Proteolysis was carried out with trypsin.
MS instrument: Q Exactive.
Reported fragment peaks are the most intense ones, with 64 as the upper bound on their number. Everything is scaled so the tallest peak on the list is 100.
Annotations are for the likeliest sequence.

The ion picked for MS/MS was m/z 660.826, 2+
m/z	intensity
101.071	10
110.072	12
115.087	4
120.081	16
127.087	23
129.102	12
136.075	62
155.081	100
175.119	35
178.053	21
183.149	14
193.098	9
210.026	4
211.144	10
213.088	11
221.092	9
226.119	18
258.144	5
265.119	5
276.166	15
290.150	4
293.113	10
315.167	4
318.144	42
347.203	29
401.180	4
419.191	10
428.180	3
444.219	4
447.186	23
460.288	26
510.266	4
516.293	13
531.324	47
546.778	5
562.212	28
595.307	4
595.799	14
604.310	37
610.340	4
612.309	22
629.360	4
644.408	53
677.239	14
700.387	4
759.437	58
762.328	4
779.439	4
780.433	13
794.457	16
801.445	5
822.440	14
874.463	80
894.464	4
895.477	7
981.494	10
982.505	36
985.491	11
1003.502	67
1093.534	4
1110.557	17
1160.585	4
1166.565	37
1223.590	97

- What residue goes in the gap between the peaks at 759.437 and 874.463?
  It works out to 115.026, which fits aspartate (D) (residue mass 115.027).

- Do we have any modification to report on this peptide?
  None to report.

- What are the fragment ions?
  {"127.087": "a2", "136.075": "imm Y", "155.081": "b2", "175.119": "y1", "193.098": "GY-CO internal", "221.092": "GY internal", "265.119": "YE-CO internal", "276.166": "y2", "290.150": "a3", "293.113": "YE internal", "318.144": "b3", "347.203": "y3", "419.191": "a4", "447.186": "b4", "460.288": "y4", "531.324": "y5", "562.212": "b5", "644.408": "y6", "677.239": "b6", "759.437": "y7", "874.463": "y8", "985.491": "y9-H2O", "1003.502": "y9", "1166.565": "y10", "1223.590": "y11"}

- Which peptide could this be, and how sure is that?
    PGYEDDLALATR (near certain)

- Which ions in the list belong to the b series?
  b2, b3, b4, b5 and b6.

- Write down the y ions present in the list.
  y1, y2, y3, y4, y5, y6, y7, y8, y9, y10 and y11.